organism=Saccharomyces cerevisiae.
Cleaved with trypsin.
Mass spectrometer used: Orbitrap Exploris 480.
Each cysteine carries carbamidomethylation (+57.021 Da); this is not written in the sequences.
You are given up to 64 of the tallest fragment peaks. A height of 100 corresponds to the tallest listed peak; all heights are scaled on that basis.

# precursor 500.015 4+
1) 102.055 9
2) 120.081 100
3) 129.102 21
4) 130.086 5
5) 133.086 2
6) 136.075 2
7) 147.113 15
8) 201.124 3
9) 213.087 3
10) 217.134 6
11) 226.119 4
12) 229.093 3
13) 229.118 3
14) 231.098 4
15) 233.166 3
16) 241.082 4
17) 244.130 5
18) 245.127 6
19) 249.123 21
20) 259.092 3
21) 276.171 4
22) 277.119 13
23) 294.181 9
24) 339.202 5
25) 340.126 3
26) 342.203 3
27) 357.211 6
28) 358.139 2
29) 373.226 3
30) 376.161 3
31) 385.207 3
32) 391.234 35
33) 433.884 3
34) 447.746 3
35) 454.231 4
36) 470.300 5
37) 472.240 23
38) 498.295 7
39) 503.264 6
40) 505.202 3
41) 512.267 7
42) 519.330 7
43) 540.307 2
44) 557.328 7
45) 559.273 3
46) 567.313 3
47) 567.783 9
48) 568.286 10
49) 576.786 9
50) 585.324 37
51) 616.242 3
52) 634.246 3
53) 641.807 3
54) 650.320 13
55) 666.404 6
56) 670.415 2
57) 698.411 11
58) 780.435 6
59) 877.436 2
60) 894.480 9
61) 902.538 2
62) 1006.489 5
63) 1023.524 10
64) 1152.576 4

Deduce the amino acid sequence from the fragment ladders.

Neutral precursor mass: 1996.031 Da, from m/z 500.015 at charge 4+.

y series, read from the C-terminus, beginning at water plus a proton (19.018):
y1 147.113: +128.095 = K
y2 294.181: +147.068 = F
y3 391.234: +97.053 = P
y4 519.330: +128.096 = K
y5 666.404: +147.074 = F
y6 780.435: +114.031 = N
y7 894.480: +114.045 = N
y8 1023.524: +129.044 = E
y9 1152.576: +129.052 = E
Interval from the last y ion to the full peptide (MH+): 844.46 = a gap that this step does not resolve

With a proton (1.007) as the starting point, the b ladder from the N-terminus reads:
b2 244.130: +243.123 = a gap that could be D + K, or R + S
b3 357.211: +113.081 = L/I
b4 472.240: +115.029 = D
b5 585.324: +113.084 = L/I
b6 698.411: +113.087 = L/I

Joining the ladders at b 698.411 and y 1152.576: 147.06 = F

These singly charged ions give only part of the sequence: [243.123]LDLLFEENNFKPFK. Each L may be isoleucine.

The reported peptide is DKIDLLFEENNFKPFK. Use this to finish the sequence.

- DK: calculated 243.122, observed 243.123
The whole peptide comes to 1996.031 Da, against 1996.031 measured.

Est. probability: 99%
Annotated peaks: 147.113 y1+, 294.181 y2+, 391.234 y3+, 519.330 y4+, 666.404 y5+, 780.435 y6+, 894.480 y7+, 447.746 y7++, 1023.524 y8+, 512.267 y8++, 1152.576 y9+, 576.786 y9++, 650.320 y10++, 433.884 y10+++, 244.130 b2+, 357.211 b3+, 472.240 b4+, 585.324 b5+, 698.411 b6+, 129.102 y1-H2O+, 130.086 y1-NH3+, 276.171 y2-H2O+, 373.226 y3-H2O+, 1006.489 y8-NH3+, 503.264 y8-H2O++, 567.783 y9-H2O++, 641.807 y10-NH3++, 226.119 b2-H2O+, 339.202 b3-H2O+, 454.231 b4-H2O+, 567.313 b5-H2O+, 557.328 a5+, 670.415 a6+, 201.124 int(ID-CO), 217.134 int(PF-CO), 229.093 int(NN), 229.118 int(ID), 231.098 int(EE-CO), 241.082 int(EE-H2O), 245.127 int(PF), 249.123 int(FE-CO), 259.092 int(EE), 277.119 int(FE), 340.126 int(ENN-H2O), 342.203 int(IDL), 358.139 int(ENN), 376.161 int(NNF), 470.300 int(KIDL), 505.202 int(ENNF), 102.055 E immonium, 120.081 F immonium, 568.286 y9-H2O++ 13C